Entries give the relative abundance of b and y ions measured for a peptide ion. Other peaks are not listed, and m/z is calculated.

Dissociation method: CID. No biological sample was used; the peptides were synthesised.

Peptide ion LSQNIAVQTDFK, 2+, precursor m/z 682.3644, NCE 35
(201.123 | 0.43) [b2+]
(294.181 | 8.72) [y2+]
(329.182 | 1.33) [b3+]
(369.195 | 2.87) [y6++]
(409.208 | 5.49) [y3+]
(443.225 | 7.41) [b4+]
(461.256 | 0.19) [y8++]
(510.256 | 16.60) [y4+]
(518.277 | 0.07) [y9++]
(556.309 | 31.10) [b5+]
(582.306 | 17.22) [y10++]
(625.822 | 6.58) [y11++]
(627.346 | 9.39) [b6+]
(638.314 | 34.89) [y5+]
(726.414 | 10.39) [b7+]
(737.383 | 28.47) [y6+]
(808.420 | 100.00) [y7+]
(854.473 | 7.42) [b8+]
(921.504 | 11.07) [y8+]
(955.521 | 3.25) [b9+]
(1035.547 | 16.25) [y9+]
(1070.548 | 6.71) [b10+]
(1163.605 | 1.75) [y10+]
(1217.616 | 2.72) [b11+]
(1250.638 | 0.91) [y11+]

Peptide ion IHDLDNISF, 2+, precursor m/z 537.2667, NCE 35
(166.086 | 18.24) [y1+]
(240.134 | 0.12) [b4++]
(251.150 | 0.90) [b2+]
(253.118 | 61.67) [y2+]
(366.177 | 3.37) [b3+]
(366.202 | 3.37) [y3+]
(411.211 | 11.20) [b7++]
(454.727 | 59.67) [b8++]
(479.261 | 1.48) [b4+]
(480.245 | 2.66) [y4+]
(594.288 | 3.34) [b5+]
(595.272 | 1.81) [y5+]
(708.331 | 8.73) [b6+]
(708.356 | 8.73) [y6+]
(821.415 | 100.00) [b7+]
(908.447 | 47.49) [b8+]
(960.442 | 0.06) [y8+]

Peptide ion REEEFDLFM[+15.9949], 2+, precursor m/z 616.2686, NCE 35
(286.151 | 1.40) [b2+]
(313.122 | 66.46) [y2+]
(346.156 | 0.25) [b5++]
(403.669 | 0.52) [b6++]
(415.194 | 3.73) [b3+]
(426.206 | 15.65) [y3+]
(460.211 | 3.71) [b7++]
(533.746 | 16.38) [b8++]
(541.233 | 23.47) [y4+]
(544.236 | 11.33) [b4+]
(688.301 | 7.15) [y5+]
(691.305 | 23.24) [b5+]
(806.332 | 21.36) [b6+]
(817.344 | 2.28) [y6+]
(919.416 | 88.33) [b7+]
(946.386 | 1.26) [y7+]
(1066.484 | 100.00) [b8+]

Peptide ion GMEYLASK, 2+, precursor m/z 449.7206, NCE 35
(147.113 | 0.82) [y1+]
(189.069 | 25.88) [b2+]
(209.637 | 0.02) [y4++]
(234.145 | 9.37) [y2+]
(291.168 | 0.10) [y5++]
(305.182 | 10.36) [y3+]
(318.112 | 11.07) [b3+]
(355.690 | 4.98) [y6++]
(418.266 | 7.57) [y4+]
(421.210 | 5.13) [y7++]
(481.175 | 3.20) [b4+]
(581.329 | 33.91) [y5+]
(594.259 | 7.78) [b5+]
(665.296 | 9.29) [b6+]
(710.372 | 100.00) [y6+]
(752.328 | 2.75) [b7+]
(841.412 | 0.01) [y7+]

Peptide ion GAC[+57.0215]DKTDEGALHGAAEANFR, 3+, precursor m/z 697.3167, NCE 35
(254.137 | 0.37) [y4++]
(289.096 | 3.93) [b3+]
(317.137 | 1.14) [b6++]
(322.187 | 1.81) [y2+]
(354.177 | 0.76) [y6++]
(404.123 | 6.21) [b4+]
(418.206 | 0.77) [y8++]
(436.230 | 3.05) [y3+]
(439.171 | 1.84) [b8++]
(486.736 | 53.17) [y9++]
(503.201 | 2.76) [b10++]
(507.267 | 15.97) [y4+]
(532.218 | 3.69) [b5+]
(543.278 | 6.21) [y10++]
(559.743 | 2.54) [b11++]
(578.797 | 4.43) [y11++]
(607.307 | 18.53) [y12++]
(628.272 | 22.42) [b12++]
(633.266 | 9.15) [b6+]
(636.310 | 19.21) [y5+]
(656.783 | 15.25) [b13++]
(671.829 | 19.23) [y13++]
(707.347 | 20.35) [y6+]
(727.820 | 3.96) [b15++]
(729.342 | 10.53) [y14++]
(748.293 | 16.65) [b7+]
(778.384 | 23.89) [y7+]
(779.866 | 28.74) [y15++]
(792.341 | 9.59) [b16++]
(827.860 | 2.22) [b17++]
(835.406 | 100.00) [y8+]
(843.913 | 16.86) [y16++]
(877.336 | 9.22) [b8+]
(884.881 | 3.82) [b18++]
(901.427 | 25.78) [y17++]
(934.357 | 2.88) [b9+]
(972.465 | 22.58) [y9+]
(981.442 | 8.80) [y18++]
(1005.394 | 10.48) [b10+]
(1085.549 | 2.96) [y10+]
(1118.478 | 32.25) [b11+]
(1156.586 | 0.37) [y11+]
(1213.607 | 1.06) [y12+]
(1255.537 | 0.66) [b12+]
(1312.559 | 0.03) [b13+]
(1342.650 | 0.64) [y13+]
(1383.596 | 0.03) [b14+]
(1457.677 | 0.11) [y14+]
(1558.724 | 0.14) [y15+]

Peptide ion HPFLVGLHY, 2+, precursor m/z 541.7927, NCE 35
(182.081 | 2.69) [y1+]
(235.119 | 56.10) [b2+]
(245.126 | 5.09) [y4++]
(248.139 | 0.02) [b4++]
(319.140 | 19.46) [y2+]
(326.184 | 0.13) [b6++]
(382.726 | 7.43) [b7++]
(424.737 | 0.36) [y7++]
(432.224 | 1.65) [y3+]
(451.256 | 85.01) [b8++]
(473.263 | 100.00) [y8++]
(489.246 | 8.44) [y4+]
(495.271 | 2.16) [b4+]
(588.314 | 8.67) [y5+]
(594.340 | 2.82) [b5+]
(651.361 | 2.01) [b6+]
(701.398 | 17.47) [y6+]
(764.445 | 35.28) [b7+]
(848.466 | 62.99) [y7+]
(901.504 | 2.75) [b8+]
(945.519 | 33.30) [y8+]

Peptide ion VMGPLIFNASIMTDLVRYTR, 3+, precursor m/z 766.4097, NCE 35
(231.116 | 1.50) [b2+]
(276.167 | 0.08) [y2+]
(288.138 | 0.85) [b3+]
(298.169 | 0.04) [y4++]
(347.703 | 0.29) [y5++]
(385.190 | 0.51) [b4+]
(404.245 | 1.48) [y6++]
(439.230 | 0.19) [y3+]
(461.759 | 0.23) [y7++]
(498.274 | 1.61) [b5+]
(512.283 | 2.86) [y8++]
(595.331 | 0.32) [y4+]
(611.359 | 9.87) [b6+]
(634.345 | 0.41) [y10++]
(677.861 | 3.40) [y11++]
(694.399 | 0.66) [y5+]
(713.380 | 6.07) [y12++]
(758.427 | 3.14) [b7+]
(770.401 | 2.34) [y13++]
(807.484 | 1.41) [y6+]
(843.935 | 71.44) [y14++]
(872.470 | 1.05) [b8+]
(900.477 | 22.06) [y15++]
(922.510 | 0.22) [y7+]
(943.507 | 2.07) [b9+]
(1005.546 | 14.42) [y17++]
(1011.531 | 0.47) [b18++]
(1023.558 | 0.66) [y8+]
(1030.539 | 1.28) [b10+]
(1034.056 | 100.00) [y18++]
(1062.055 | 1.09) [b19++]
(1099.577 | 5.85) [y19++]
(1143.623 | 0.22) [b11+]
(1154.599 | 0.13) [y9+]
(1267.683 | 0.23) [y10+]
(1274.664 | 0.13) [b12+]
(1490.738 | 0.13) [b14+]

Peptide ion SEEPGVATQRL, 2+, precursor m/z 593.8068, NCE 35
(217.082 | 27.54) [b2+]
(288.203 | 4.83) [y2+]
(344.211 | 0.40) [y6++]
(346.124 | 32.71) [b3+]
(372.722 | 0.99) [y7++]
(416.262 | 6.19) [y3+]
(421.248 | 75.34) [y8++]
(443.177 | 1.32) [b4+]
(485.769 | 39.50) [y9++]
(500.199 | 2.56) [b5+]
(517.309 | 20.63) [y4+]
(528.259 | 29.17) [b10++]
(550.291 | 1.44) [y10++]
(588.346 | 35.79) [y5+]
(599.267 | 1.47) [b6+]
(670.304 | 12.05) [b7+]
(687.415 | 4.41) [y6+]
(744.436 | 4.09) [y7+]
(771.352 | 4.13) [b8+]
(841.489 | 100.00) [y8+]
(899.411 | 3.97) [b9+]
(970.532 | 8.15) [y9+]
(1055.512 | 0.37) [b10+]
(1099.574 | 0.08) [y10+]

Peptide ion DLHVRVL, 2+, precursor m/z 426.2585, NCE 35
(233.126 | 2.00) [b4++]
(243.674 | 0.14) [y4++]
(366.177 | 39.48) [b3+]
(387.271 | 46.12) [y3+]
(465.246 | 8.15) [b4+]
(486.340 | 100.00) [y4+]
(621.347 | 9.07) [b5+]
(623.399 | 36.55) [y5+]
(720.415 | 3.86) [b6+]
(736.483 | 0.10) [y6+]

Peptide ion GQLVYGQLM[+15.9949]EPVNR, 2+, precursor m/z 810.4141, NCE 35
(289.162 | 7.49) [y2+]
(299.171 | 17.79) [b3+]
(388.230 | 0.98) [y3+]
(398.240 | 17.13) [b4+]
(485.283 | 94.58) [y4+]
(501.755 | 0.39) [y8++]
(530.266 | 1.85) [y9++]
(561.303 | 21.56) [b5+]
(611.798 | 10.01) [y10++]
(614.326 | 48.75) [y5+]
(618.325 | 5.91) [b6+]
(661.332 | 23.51) [y11++]
(717.874 | 34.13) [y12++]
(746.383 | 13.31) [b7+]
(761.361 | 45.68) [y6+]
(781.903 | 0.74) [y13++]
(859.467 | 19.31) [b8+]
(874.445 | 35.72) [y7+]
(1002.504 | 17.69) [y8+]
(1006.503 | 29.76) [b9+]
(1059.525 | 94.48) [y9+]
(1135.545 | 61.67) [b10+]
(1222.589 | 100.00) [y10+]
(1232.598 | 1.38) [b11+]
(1321.657 | 16.61) [y11+]
(1331.666 | 11.72) [b12+]
(1434.741 | 2.96) [y12+]
(1445.709 | 9.71) [b13+]